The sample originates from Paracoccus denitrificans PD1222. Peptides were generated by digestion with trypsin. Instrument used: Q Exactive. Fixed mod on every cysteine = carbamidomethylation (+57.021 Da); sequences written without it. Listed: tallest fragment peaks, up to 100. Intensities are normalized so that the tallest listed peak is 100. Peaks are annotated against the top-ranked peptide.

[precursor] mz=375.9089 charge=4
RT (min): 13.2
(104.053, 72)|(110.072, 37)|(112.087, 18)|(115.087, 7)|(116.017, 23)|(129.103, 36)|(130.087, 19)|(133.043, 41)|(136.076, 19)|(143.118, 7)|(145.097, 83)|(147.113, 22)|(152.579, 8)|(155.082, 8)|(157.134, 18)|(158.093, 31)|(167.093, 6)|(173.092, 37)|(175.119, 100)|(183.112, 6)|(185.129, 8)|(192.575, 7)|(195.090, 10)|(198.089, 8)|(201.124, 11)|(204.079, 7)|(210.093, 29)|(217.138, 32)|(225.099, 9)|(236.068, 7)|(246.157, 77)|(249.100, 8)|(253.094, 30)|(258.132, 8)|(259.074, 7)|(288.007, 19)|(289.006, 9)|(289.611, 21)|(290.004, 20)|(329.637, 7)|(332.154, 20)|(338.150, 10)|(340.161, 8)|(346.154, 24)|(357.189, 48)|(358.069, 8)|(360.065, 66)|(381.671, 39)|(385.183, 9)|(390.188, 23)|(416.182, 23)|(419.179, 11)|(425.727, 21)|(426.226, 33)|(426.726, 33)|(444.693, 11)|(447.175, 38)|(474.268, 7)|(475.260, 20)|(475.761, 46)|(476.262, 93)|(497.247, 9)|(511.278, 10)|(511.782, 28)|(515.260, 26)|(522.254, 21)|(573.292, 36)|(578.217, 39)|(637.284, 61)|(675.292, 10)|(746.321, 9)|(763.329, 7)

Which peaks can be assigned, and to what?
104.05: immonium M; 110.07: immonium H; 112.09: immonium R-17; 133.04: immonium C(cam); 158.09: y1-17; 175.12: y1; 225.10: a2; 246.16: y2; 253.09: b2; 289.61: b5^2; 346.15: b6^2; 357.19: y3-18; 381.67: b7^2; 419.18: a4; 447.18: b4; 515.26: y5-64; 578.22: b5; 675.29: y6-64

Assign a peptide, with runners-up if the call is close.
1. DHGHMLACGM(ox)EAR (99%)

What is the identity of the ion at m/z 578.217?
m/z 578.217 is labelled b5, which refers to the first 5 residues (DHGHM), charge 1+.

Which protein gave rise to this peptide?
Pyruvate dehydrogenase E1 component subunit alpha (pdhA, A1B8W4), residues 78 to 90.